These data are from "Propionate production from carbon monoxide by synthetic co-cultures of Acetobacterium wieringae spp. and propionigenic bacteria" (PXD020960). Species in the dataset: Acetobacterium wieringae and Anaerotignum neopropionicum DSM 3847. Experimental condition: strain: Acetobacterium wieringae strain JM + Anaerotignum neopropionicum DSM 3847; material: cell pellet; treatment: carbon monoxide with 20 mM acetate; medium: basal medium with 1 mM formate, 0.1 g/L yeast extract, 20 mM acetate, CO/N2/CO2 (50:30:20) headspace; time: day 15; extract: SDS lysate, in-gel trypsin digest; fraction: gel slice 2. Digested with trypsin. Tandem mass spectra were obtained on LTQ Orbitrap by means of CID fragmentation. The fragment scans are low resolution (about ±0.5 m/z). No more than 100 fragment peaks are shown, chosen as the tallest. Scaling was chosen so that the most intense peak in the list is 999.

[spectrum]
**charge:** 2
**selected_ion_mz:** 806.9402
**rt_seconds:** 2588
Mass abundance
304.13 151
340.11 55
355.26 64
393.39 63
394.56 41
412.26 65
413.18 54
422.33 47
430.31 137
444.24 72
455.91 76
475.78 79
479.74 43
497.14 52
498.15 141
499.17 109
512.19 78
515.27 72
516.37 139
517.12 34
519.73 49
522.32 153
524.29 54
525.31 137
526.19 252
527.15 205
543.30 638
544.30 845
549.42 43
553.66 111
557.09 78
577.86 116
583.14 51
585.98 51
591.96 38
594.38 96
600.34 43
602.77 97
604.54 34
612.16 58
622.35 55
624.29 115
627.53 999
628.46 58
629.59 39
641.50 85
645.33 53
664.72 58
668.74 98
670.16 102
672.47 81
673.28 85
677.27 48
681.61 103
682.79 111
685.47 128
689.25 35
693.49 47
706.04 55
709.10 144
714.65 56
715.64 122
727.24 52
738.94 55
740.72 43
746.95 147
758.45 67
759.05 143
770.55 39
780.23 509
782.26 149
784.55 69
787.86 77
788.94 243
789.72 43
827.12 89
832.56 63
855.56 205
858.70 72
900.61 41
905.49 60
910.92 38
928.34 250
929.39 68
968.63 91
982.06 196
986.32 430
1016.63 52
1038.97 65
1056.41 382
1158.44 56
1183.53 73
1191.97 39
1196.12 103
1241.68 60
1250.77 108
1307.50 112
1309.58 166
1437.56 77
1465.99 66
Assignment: AVSDAIQLGMPLIER (90%)
Theoretical neutral mass: 1611.8654 Da
Precursor mass error: +0.3 ppm
Explained intensity: 30%
Backbone bonds with an ion: 6 of 14
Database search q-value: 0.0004
Order not fixed by the main ion series: A1-A5, L8-G9, P11-I13, E14-R15
Ion assignments: y2 304.13 | b5 444.24 | y4-H2O 512.19 | b6 557.09 | y5 627.53 | y5 iso1 628.46 | b7 685.47 | y6 758.45 | b8-H2O 780.23 | b9 855.56 | y8 928.34 | y8 iso1 929.39 | b10 986.32 | y9 1056.41 | b13 1309.58